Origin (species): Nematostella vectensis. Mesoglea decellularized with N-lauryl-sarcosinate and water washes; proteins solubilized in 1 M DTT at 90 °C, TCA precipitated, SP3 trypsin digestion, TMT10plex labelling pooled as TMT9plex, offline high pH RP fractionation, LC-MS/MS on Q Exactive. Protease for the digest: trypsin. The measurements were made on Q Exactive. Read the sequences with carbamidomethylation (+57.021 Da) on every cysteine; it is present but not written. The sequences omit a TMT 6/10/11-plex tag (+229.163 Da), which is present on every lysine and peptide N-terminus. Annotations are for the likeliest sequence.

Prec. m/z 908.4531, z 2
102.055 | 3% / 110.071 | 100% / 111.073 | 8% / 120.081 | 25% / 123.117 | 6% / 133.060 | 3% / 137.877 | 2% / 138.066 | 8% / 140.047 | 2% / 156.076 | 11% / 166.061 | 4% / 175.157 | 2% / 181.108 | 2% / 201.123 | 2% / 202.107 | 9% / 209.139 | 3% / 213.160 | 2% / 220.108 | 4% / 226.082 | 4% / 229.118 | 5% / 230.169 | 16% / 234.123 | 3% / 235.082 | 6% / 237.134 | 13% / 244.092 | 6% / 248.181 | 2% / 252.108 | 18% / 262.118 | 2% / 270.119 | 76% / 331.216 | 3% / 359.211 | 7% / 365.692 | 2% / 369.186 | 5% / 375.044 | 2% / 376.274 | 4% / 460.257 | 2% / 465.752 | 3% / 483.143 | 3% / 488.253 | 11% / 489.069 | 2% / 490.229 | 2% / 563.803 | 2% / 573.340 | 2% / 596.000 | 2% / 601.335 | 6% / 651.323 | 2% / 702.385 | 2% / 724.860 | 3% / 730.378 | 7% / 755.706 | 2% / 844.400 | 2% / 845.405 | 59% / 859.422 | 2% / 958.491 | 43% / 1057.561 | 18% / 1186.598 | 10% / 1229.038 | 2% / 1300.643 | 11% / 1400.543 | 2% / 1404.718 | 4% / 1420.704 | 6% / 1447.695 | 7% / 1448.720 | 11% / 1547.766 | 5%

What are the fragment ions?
[(133.060, "y1"), (270.119, "y2"), (369.186, "y3"), (359.211, "b1"), (488.253, "b2"), (601.335, "b3"), (730.378, "b4"), (845.405, "b5"), (958.491, "b6"), (1057.561, "b7"), (1186.598, "b8"), (1300.643, "b9"), (252.108, "y2-H2O"), (331.216, "a1"), (460.257, "a2"), (573.340, "a3"), (702.385, "a4"), (201.123, "int DI-CO"), (209.139, "int VH-CO"), (213.160, "int IV"), (226.082, "int EN-H2O"), (229.118, "int DI"), (234.123, "int NF-CO"), (237.134, "int VH"), (244.092, "int EN"), (262.118, "int NF"), (490.229, "int VENF"), (102.055, "E immonium"), (110.071, "H immonium"), (120.081, "F immonium"), (230.169, "whole tag"), (111.073, "H immonium isotope")]

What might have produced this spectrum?
1. EELEDIVENFVHN	99%

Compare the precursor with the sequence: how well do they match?
m/z calculated: 908.4518. Resulting error: +1.5 ppm.

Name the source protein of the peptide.
Class II aldolase/adducin N-terminal domain-containing protein (NEMVEDRAFT_v1g99928, A7S0I1), residues 26 to 38.